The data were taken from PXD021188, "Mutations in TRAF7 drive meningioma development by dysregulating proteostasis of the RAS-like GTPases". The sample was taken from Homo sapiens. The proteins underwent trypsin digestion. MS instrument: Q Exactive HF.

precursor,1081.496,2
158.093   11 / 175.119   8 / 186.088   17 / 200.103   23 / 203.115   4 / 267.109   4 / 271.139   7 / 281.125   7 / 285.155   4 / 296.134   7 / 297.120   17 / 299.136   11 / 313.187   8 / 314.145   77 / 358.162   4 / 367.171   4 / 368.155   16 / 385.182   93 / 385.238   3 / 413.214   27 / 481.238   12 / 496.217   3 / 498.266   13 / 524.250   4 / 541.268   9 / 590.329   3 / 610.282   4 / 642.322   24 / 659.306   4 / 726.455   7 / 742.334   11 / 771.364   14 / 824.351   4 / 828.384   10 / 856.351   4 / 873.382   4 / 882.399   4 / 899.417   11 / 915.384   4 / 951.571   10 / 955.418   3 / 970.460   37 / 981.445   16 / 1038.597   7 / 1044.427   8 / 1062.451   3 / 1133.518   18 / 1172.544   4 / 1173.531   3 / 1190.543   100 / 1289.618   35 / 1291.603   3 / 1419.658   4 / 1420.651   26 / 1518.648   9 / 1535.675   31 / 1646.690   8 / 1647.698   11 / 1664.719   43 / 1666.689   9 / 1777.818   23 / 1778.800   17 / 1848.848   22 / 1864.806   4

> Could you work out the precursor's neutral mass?
Using (m/z − 1.00728) × 2, the mass is 2160.977 Da.

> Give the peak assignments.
{"158.093": "a2", "186.088": "b2", "200.103": "internal AQ", "267.109": "internal HE", "271.139": "internal AQA", "296.134": "b3-H2O", "297.120": "b3-NH3", "313.187": "internal QAI", "314.145": "b3", "358.162": "internal IED", "367.171": "b4-H2O", "368.155": "b4-NH3", "385.182": "b4", "413.214": "y3", "481.238": "b5-NH3", "496.217": "internal ETQH", "498.266": "b5", "524.250": "y4-NH3", "541.268": "y4", "610.282": "b6-NH3", "642.322": "y5", "742.334": "b7", "771.364": "y6", "824.351": "y14-NH3++", "856.351": "b8-NH3", "873.382": "b8", "882.399": "y7-NH3", "899.417": "y7", "955.418": "b9-NH3", "970.460": "y8", "1133.518": "y9", "1172.544": "y10-H2O", "1173.531": "y10-NH3", "1190.543": "y10", "1289.618": "y11", "1420.651": "y12", "1518.648": "y13-NH3", "1535.675": "y13", "1646.690": "y14-H2O", "1647.698": "y14-NH3", "1664.719": "y14", "1777.818": "y15", "1848.848": "y16"}

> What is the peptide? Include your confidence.
NAQAIEDMVGYAQETQHEK (prob. 99%)

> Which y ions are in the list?
y3, y4, y5, y6, y7, y8, y9, y10, y11, y12, y13, y14, y15 and y16.

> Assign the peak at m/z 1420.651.
Assignment for m/z 1420.651: y12, i.e. the last 12 residues (MVGYAQETQHEK), charge 1+.

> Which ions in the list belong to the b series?
b2, b3, b4, b5, b7 and b8.